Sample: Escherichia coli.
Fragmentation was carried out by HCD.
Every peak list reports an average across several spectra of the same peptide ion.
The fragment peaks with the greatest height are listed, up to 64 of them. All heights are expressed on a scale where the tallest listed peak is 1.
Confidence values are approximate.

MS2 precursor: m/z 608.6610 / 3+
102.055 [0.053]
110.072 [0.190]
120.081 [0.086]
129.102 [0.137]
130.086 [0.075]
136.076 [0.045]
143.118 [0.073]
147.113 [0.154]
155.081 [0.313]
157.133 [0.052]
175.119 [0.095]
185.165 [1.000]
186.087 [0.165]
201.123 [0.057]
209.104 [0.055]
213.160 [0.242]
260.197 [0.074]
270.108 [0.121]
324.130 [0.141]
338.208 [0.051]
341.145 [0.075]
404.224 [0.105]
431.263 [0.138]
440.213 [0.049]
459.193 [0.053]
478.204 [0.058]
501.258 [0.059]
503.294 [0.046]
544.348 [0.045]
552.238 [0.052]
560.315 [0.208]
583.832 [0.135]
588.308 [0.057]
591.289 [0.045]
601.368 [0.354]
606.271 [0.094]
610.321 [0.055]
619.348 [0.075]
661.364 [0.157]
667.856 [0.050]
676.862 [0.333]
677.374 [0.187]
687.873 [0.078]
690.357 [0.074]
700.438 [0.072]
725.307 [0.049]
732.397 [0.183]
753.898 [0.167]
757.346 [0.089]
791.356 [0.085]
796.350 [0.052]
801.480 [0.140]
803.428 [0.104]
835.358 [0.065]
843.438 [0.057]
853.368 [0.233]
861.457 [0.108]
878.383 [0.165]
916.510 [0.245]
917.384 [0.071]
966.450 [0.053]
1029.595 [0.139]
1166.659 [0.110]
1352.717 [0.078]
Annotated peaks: 147.113: y1 +K; 260.197: y2 +I; 431.263: y4 +GN; 544.348: y5 +I; 601.368: y6 +G; 700.438: y7 +V; 801.480: y8 +T; 916.510: y9 +D; 1029.595: y10 +I; 1166.659: y11 +H; 583.832: y11^2+; 619.348: y12^2+ +A; 1352.717: y13 +D; 676.862: y13^2+; 213.160: b2 +LV; 129.102: y1-H2O; 130.086: y1-NH3; 667.856: y13-H2O^2+; 185.165: a2; 201.123: int(TV); 209.104: int(AH); 324.130: int(DAH); 110.072: imm. H; 677.374: y13^2+ M+1
Likeliest peptide: LVAM[+57.0215]DAHIDTVGIGNIK
Certainty: 90%
Could also be: [+57.0215]-LVAMDAHIDTVGIGNIK (confidence 5%)
Too few site-determining ions to place the modification firmly.
Chemical formula: C79H134N22O25S; Calculated monoisotopic mass: 1822.9611 Da; Share of listed intensity explained: 53%